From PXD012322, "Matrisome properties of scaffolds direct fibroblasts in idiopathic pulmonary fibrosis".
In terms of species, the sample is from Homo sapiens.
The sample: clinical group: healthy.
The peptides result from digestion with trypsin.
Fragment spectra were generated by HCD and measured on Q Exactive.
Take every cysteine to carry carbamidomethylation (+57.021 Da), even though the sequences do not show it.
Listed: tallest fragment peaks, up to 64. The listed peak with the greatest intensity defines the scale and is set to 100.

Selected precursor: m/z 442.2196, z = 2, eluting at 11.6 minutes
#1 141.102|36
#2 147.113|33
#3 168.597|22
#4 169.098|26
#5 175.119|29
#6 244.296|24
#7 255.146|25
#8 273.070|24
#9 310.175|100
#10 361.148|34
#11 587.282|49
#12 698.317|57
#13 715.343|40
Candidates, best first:
  APQGGYYK, probability 99%
Modifications: none
Molecular formula: C41H58N10O12
Mass error: +1.2 ppm
Source protein: Sushi repeat-containing protein SRPX (SRPX, P78539)
Residues: 71-78
Measured neutral mass: 882.425 Da
Peak identities: [(147.113, "y1"), (310.175, "y2"), (587.282, "y5"), (715.343, "y6"), (169.098, "b2"), (698.317, "y6-NH3"), (141.102, "a2")]